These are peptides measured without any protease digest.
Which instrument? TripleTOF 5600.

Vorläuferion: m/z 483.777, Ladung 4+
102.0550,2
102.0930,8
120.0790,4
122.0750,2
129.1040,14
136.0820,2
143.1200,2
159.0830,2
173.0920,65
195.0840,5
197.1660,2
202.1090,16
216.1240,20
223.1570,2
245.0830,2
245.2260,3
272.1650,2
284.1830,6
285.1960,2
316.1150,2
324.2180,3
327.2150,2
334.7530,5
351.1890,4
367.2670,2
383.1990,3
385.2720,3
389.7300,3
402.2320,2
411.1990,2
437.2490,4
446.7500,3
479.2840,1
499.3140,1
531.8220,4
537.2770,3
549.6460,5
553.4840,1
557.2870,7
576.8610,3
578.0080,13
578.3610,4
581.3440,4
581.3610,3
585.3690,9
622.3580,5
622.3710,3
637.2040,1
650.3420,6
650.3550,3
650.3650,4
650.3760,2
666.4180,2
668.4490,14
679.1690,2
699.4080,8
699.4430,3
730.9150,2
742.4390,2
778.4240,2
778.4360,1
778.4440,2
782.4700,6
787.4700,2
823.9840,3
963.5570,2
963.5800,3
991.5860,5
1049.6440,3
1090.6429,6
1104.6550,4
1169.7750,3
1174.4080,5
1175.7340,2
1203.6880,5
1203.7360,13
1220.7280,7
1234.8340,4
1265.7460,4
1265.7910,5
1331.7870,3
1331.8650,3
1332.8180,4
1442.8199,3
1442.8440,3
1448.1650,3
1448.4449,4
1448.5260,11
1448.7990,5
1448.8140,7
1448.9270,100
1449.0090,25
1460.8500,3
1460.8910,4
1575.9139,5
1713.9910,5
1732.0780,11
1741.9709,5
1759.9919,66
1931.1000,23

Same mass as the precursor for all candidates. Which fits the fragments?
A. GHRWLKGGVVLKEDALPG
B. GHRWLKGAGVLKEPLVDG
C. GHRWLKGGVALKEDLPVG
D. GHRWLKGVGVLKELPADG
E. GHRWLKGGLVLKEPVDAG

GHRWLKGGVVLKEDALPG, labeled A. How many b and y ions does each candidate match? 16 for A, 7 for B, 8 for C, 14 for D and 8 for E.

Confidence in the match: 99%
Matched peaks:
mz,ion
173.09,y2
195.08,b2
351.19,b3
537.28,b4
650.36,b5
778.44,b6
389.73,b6^2+
446.75,b8^2+
1090.64,b10
1203.69,b11
1331.79,b12
666.42,b12^2+
1460.85,b13
730.92,b13^2+
549.65,b15^3+
1759.99,b16
1442.84,b13-18
1741.97,b16-18
622.36,a5
316.12,internal-EDA
102.06,imm(E)